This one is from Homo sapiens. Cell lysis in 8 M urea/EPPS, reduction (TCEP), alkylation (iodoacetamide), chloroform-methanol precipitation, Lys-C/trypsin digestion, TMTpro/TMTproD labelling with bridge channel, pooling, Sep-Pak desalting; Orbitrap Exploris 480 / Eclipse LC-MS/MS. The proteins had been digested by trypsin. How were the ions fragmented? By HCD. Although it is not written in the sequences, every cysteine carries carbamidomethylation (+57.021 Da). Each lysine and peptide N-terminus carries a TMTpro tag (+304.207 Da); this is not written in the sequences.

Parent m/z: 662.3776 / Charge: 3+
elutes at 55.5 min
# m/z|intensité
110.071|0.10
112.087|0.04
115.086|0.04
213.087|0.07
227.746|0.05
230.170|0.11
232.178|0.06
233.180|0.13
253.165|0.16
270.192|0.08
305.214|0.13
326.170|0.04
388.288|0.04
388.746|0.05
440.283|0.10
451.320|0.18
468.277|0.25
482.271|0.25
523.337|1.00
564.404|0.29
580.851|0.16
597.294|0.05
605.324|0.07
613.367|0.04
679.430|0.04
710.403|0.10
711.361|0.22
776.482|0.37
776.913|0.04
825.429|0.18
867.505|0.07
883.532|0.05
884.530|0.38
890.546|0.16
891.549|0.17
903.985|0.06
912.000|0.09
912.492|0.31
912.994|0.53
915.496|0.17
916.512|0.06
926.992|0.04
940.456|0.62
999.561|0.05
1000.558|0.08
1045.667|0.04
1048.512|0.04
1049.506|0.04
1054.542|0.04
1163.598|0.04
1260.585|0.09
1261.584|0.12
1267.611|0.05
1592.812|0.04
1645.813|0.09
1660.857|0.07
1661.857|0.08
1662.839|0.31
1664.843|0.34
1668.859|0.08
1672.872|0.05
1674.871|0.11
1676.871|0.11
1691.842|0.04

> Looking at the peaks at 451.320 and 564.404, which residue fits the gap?
Taking the difference yields 113.084, in agreement with leucine or isoleucine (L/I), residue mass 113.084.

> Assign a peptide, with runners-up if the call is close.
YLEDDIRPDIK
ID confidence: almost certain, 99%

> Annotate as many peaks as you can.
112.087,imm(R-NH3)
213.087,int PD
270.192,int IR
305.214,cleaved tag
326.170,int PDI
388.746,y4^2
440.283,a1
451.320,y1
468.277,b1
482.271,int DIRP
523.337,y6^2
564.404,y2
580.851,y7^2
605.324,b7^2
679.430,y3
710.403,b3
711.361,b9^2
776.482,y4
825.429,b4
940.456,b5
1045.667,y6